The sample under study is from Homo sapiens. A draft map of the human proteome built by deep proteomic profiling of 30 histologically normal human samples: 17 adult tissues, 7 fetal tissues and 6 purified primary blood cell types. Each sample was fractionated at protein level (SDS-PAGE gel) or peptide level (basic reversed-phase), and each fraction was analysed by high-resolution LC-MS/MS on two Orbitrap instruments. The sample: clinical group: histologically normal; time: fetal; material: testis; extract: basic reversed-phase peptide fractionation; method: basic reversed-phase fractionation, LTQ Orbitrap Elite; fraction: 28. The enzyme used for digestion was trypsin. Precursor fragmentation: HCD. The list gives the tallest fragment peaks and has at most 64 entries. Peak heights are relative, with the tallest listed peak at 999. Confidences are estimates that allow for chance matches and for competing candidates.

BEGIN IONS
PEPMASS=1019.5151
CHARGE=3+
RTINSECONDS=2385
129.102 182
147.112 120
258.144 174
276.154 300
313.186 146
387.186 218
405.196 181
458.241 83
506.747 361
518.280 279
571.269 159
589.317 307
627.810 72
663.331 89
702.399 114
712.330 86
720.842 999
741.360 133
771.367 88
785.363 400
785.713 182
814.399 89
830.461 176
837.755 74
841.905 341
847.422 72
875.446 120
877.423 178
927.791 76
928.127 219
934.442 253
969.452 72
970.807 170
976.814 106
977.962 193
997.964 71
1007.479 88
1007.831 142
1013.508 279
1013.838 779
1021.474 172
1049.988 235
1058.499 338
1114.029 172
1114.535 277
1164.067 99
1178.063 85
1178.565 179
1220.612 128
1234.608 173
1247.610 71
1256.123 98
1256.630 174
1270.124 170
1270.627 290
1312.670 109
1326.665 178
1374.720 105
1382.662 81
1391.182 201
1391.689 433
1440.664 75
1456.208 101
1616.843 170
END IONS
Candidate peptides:
#1 RQAQQERDELADEIANSSGKGALALEEK (prob. 0.99)
PTMs: none
Formula: C125H210N40O49
Precursor error: +2.1 ppm
Matched intensity: 78%
Bond coverage: 20 of 27
From protein: Myosin-9 (MYH9, P35579)
Protein positions: 1697-1724
Protein's organism: Homo sapiens
Measured neutral mass: 3055.523 Da
Fragment annotation:
- 129.102: y1-H2O
- 147.112: y1
- 258.144: y2-H2O
- 276.154: y2
- 313.186: internal GALA
- 387.186: y3-H2O
- 405.196: y3
- 506.747: b8++
- 518.280: y4
- 571.269: b9++
- 589.317: y5
- 627.810: b10++
- 663.331: b11++
- 702.399: y6
- 712.330: b12-NH3++
- 720.842: b12++
- 741.360: b6
- 785.363: b13++
- 830.461: y8
- 841.905: b14++
- 877.423: b15++
- 934.442: b16++
- 969.452: b17-NH3++
- 977.962: b17++
- 1013.508: p-H2O+++
- 1013.838: p-NH3+++
- 1021.474: b18++
- 1049.988: b19++
- 1114.029: b20++
- 1114.535: b20++ isotope
- 1178.063: b22++
- 1178.565: b22++ isotope
- 1234.608: b23++
- 1270.124: b24++
- 1270.627: b24++ isotope
- 1326.665: b25++
- 1374.720: y14
- 1382.662: b26-NH3++
- 1391.182: b26++
- 1391.689: b26++ isotope
- 1440.664: b12
- 1616.843: y16